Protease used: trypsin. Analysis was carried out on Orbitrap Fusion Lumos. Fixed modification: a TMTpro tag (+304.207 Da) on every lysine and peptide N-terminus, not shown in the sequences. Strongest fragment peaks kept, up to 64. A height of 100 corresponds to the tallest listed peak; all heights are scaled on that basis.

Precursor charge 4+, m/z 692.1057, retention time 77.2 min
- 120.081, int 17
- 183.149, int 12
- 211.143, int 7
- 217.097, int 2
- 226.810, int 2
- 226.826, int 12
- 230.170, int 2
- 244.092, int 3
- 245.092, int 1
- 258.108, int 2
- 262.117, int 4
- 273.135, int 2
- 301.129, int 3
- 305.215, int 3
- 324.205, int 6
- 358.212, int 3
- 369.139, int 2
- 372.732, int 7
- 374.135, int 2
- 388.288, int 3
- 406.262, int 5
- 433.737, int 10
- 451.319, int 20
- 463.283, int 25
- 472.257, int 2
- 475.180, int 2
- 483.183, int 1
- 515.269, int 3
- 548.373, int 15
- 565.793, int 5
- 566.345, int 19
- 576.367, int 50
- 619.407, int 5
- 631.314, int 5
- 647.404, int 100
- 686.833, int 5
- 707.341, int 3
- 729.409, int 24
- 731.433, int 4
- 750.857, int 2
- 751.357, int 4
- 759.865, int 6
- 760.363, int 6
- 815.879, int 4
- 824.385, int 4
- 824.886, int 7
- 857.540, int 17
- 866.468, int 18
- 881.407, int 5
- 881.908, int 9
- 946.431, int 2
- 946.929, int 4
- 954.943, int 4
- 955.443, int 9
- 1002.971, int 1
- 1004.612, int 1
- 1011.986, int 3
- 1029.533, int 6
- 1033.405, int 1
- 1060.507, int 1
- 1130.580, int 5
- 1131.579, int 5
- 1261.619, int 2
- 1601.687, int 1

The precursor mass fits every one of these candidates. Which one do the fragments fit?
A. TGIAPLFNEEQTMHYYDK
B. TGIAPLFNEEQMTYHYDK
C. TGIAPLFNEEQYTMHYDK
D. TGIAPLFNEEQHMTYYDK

B; TGIAPLFNEEQMTYHYDK.

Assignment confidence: secure
Fragment annotation: b(4) (647.404); b(3) (576.367); b(2) (463.283); y(3) (729.409); y(1) (451.319); y(2) (566.345); y(4) (866.468); immonium F (120.081); b(6) (857.540); a(3) (548.373); internal PL-CO (183.149); y(4) 2+ (433.737); y(11) 2+ isotope (881.908); internal PL (211.143); y(10) 2+ isotope (824.886); y(9) 2+ isotope (760.363); y(5) (1029.533); y(9) 2+ (759.865); y(7) 2+ (631.314); y(11) 2+ (881.407); b(1) (406.262); y(6) 2+ (565.793); a(4) (619.407); y(6) isotope (1131.579); y(8)-NH3 2+ (686.833); y(6) (1130.580); y(10)-NH3 2+ (815.879); y(10) 2+ (824.385); internal FN (262.117); y(12)-NH3 2+ isotope (946.929); y(12) 2+ (954.943); y(9)-NH3 2+ (751.357); internal NE (244.092); internal YH (301.129); tag ion (305.215); y(5) 2+ (515.269); internal PLF (358.212); y(9)-H2O 2+ (750.857); y(7) (1261.619); internal YH-CO (273.135); y(12)-NH3 2+ (946.431); internal PLFN (472.257); internal EQ (258.108); b(7) (1004.612); y(13)-NH3 2+ (1002.971)